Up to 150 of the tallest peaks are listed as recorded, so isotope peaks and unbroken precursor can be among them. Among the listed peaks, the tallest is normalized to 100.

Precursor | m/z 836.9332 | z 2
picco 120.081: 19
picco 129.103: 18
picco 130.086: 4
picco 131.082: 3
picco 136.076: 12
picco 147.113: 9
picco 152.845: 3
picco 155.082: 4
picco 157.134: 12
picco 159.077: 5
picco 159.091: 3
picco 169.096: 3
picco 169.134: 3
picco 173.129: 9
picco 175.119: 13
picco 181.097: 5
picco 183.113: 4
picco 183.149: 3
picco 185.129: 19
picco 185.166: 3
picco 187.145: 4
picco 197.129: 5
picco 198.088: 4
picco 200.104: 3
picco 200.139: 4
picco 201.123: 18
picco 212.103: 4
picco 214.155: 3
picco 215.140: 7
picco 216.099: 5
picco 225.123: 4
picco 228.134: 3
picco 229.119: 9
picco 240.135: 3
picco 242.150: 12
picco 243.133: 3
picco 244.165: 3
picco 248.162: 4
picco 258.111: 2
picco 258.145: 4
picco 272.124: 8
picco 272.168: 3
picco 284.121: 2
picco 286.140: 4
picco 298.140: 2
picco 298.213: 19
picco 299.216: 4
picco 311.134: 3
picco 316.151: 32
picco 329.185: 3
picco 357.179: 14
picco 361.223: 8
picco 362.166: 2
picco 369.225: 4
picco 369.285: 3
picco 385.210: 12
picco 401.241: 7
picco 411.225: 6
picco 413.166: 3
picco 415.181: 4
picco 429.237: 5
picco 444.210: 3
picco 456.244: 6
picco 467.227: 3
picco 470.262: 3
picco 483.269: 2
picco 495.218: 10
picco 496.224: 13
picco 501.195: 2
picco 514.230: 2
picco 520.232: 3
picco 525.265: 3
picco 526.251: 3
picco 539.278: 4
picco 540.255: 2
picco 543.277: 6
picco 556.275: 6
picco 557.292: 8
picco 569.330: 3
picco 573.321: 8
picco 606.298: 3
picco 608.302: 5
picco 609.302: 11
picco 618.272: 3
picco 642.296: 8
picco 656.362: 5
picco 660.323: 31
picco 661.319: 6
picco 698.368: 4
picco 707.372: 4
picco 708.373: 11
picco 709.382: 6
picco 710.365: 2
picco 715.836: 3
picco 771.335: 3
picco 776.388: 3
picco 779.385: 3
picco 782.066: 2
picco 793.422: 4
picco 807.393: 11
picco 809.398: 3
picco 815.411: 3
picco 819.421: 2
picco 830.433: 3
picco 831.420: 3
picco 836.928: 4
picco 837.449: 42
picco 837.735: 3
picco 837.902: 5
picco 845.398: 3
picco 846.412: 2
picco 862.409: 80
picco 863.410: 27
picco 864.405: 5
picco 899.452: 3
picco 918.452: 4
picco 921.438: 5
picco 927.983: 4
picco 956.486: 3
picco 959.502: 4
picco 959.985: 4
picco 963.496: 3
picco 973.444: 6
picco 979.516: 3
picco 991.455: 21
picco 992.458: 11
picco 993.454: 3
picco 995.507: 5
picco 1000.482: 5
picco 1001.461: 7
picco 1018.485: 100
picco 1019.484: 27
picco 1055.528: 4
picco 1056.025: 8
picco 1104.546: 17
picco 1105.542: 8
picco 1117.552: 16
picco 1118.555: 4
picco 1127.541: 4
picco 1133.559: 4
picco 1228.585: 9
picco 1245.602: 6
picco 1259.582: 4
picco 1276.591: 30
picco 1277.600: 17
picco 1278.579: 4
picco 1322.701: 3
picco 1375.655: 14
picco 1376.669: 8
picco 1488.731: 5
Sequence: AILVD[Carbamidomethyl]LEPGTMDSVR, 90%
PTMs: carbamidomethylation on D5
Cleavages seen: 8 of 14
Neutral mass: 1671.852 Da
Stretches of unproven order: A1-I2, P8-D12, S13-V14
Assigned peaks:
| m/z | ion |
|---|---|
| 157.134 | a2+ |
| 175.119 | y1+ |
| 185.129 | b2+ |
| 298.213 | b3+ |
| 299.216 | b3+ iso1 |
| 361.223 | y3+ |
| 385.210 | internal-LVD[Carbamidomethyl] |
| 415.181 | internal-D[Carbamidomethyl]LE |
| 496.224 | y9++ |
| 569.330 | b5+ |
| 836.928 | precursor++ |
| 862.409 | y8+ |
| 863.410 | y8+ iso1 |
| 864.405 | y8+ iso2 |
| 973.444 | y9-H2O+ |
| 991.455 | y9+ |
| 992.458 | y9+ iso1 |
| 993.454 | y9+ iso2 |
| 1104.546 | y10+ |
| 1105.542 | y10+ iso1 |
| 1276.591 | y11+ |
| 1277.600 | y11+ iso1 |
| 1375.655 | y12+ |
| 1376.669 | y12+ iso1 |
| 1488.731 | y13+ |

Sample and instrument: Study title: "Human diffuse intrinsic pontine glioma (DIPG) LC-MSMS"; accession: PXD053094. Sample from Homo sapiens. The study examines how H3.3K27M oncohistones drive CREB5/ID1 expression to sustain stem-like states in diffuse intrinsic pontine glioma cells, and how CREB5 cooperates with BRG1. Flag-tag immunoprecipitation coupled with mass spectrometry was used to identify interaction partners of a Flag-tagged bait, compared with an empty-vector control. Conditions of this sample: material: anti-Flag immunoprecipitate from whole-cell lysate; extract: Flag affinity pull-down, SDS-PAGE gel bands. Protein digestion was performed with trypsin. Fragment spectra were generated by HCD and measured on Q Exactive HF.